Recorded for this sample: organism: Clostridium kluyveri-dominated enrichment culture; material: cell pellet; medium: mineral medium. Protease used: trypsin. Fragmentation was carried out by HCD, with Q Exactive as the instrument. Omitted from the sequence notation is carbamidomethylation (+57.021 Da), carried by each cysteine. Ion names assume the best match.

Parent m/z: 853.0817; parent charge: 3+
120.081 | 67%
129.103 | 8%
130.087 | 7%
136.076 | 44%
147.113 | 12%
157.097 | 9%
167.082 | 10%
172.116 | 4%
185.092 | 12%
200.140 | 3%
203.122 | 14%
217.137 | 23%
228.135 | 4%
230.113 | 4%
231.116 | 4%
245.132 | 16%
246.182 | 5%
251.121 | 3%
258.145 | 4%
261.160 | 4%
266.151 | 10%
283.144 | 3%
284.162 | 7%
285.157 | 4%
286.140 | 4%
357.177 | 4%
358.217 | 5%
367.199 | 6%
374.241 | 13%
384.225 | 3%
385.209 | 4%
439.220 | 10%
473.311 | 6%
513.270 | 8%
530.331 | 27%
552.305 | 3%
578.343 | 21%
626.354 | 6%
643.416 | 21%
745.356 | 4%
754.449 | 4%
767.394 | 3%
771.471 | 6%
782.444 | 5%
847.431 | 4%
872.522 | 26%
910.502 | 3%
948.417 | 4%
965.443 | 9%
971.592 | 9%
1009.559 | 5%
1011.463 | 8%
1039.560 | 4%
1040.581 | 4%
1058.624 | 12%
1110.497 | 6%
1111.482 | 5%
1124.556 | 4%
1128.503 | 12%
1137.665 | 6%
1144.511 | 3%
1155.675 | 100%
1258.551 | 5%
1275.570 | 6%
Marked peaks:
147.11  y1 +K
439.22  y3 +YE
552.31  y4 +I
767.39  y6 +NT
1011.46  y8 +DE
1124.56  y9 +L
231.12  b2 +MV
847.43  b8
129.10  y1-18
130.09  y1-17
258.15  y2-18
203.12  a2
286.14  GDL internal
357.18  GDLA internal
385.21  VGDL internal
120.08  imm F
136.08  imm Y
Top hit: MVGDLAIFMVQNNLDENTIYEK
Posterior probability: 0.90
Monoisotopic mass: 2556.2240 Da
Mass error: -0.3 ppm
Bond coverage: 8 of 21